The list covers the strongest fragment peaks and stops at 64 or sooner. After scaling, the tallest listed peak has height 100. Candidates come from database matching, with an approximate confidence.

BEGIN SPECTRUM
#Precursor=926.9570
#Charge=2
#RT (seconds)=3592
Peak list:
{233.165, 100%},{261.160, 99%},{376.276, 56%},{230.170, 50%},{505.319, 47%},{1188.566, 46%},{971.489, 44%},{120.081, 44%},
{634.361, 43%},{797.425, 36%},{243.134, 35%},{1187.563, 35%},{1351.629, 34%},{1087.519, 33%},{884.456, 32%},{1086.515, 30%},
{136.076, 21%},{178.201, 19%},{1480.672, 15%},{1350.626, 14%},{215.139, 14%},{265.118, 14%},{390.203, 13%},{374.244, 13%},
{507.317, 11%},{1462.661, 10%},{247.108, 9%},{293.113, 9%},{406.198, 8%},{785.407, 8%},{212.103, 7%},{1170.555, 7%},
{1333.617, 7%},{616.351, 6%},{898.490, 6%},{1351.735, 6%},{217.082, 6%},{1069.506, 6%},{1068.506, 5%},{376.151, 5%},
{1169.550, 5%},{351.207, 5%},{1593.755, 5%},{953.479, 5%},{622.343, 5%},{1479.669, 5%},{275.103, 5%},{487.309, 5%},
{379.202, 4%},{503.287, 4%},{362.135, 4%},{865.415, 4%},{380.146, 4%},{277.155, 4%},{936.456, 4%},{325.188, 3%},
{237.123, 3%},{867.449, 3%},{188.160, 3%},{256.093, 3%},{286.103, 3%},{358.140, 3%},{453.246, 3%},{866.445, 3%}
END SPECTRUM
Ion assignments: 376.276 y1, 505.319 y2, 634.361 y3, 797.425 y4, 884.456 y5, 971.489 y6, 1086.515 y7, 1187.563 y8, 1350.626 y9, 1479.669 y10, 261.160 b2, 374.244 b3, 503.287 b4, 487.309 y2-18, 616.351 y3-18, 866.445 y5-18, 953.479 y6-18, 1068.506 y7-18, 1169.550 y8-18, 233.165 a2, 215.139 internal LE-28, 217.082 internal TD, 237.123 internal YT-28, 243.134 internal LE, 247.108 internal YT-18, 265.118 internal YT, 275.103 internal EY-18, 293.113 internal EY, 362.135 internal YTD-18, 380.146 internal YTD, 390.203 internal FLE, 406.198 internal LEY, 120.081 imm. F, 136.076 imm. Y, 230.170 whole tag, 867.449 y5-18 iso1, 1069.506 y7-18 iso1, 1087.519 y7 iso1, 1170.555 y8-18 iso1, 1188.566 y8 iso1
Hits:
* LFLEYTDSSYEEK(+229.16) [99%]
Elemental formula: C82[13C]4H126N15[15N]O29
Theoretical neutral mass: 1851.8981 Da
Precursor mass error: +0.7 ppm
Bonds covered: 11 of 12
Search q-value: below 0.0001
Protein: Glutathione S-transferase Mu 7 (Gstm7, Q80W21)
Protein positions: 19-31
Organism: Mus musculus
Stretches of unproven order: L1-F2

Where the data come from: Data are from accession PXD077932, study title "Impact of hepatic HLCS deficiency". Organism of origin: Mus musculus. Recorded for this sample: run type: fraction series; material: liver; genotype: Hlcs floxed; time: 24 h fasted; tmt mix: eGFP-injected control and iCre-injected Hlcs liver knockout; fraction: 17. enzyme=trypsin. Fragmentation was carried out by HCD, with Orbitrap Fusion Lumos as the instrument.